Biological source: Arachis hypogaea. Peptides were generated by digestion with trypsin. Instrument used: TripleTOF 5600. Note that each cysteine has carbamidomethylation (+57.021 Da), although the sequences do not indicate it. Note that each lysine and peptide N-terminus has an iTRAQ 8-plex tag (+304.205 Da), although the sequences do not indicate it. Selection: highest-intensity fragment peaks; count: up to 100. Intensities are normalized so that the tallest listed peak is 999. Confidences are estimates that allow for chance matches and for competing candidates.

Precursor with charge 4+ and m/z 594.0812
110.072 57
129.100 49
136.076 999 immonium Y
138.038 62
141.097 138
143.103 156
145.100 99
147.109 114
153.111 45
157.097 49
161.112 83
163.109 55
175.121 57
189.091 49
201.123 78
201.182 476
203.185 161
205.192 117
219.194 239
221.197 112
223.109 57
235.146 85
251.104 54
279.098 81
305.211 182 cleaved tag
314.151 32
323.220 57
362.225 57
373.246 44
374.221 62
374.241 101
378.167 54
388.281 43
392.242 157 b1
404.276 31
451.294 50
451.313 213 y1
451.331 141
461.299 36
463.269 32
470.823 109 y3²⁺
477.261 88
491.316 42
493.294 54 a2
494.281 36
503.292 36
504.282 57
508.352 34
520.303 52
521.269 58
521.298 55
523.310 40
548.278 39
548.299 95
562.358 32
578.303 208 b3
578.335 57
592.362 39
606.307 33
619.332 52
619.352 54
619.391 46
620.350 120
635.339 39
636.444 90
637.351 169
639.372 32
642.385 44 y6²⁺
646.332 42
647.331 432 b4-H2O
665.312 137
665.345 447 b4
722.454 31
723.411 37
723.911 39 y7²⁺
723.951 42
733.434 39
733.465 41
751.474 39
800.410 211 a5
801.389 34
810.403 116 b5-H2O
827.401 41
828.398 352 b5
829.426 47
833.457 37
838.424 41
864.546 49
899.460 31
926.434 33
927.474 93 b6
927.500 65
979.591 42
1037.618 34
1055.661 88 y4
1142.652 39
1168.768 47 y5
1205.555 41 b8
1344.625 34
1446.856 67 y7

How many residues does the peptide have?
Number of residues: 13.

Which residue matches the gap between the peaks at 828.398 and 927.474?
A gap of 99.076 fits valine (V), residue mass 99.068.

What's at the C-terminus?
Lysine, written K.

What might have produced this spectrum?
SEGSYVYDIN(deam)GKK
ID confidence: 0.99
Not ruled out: nothing close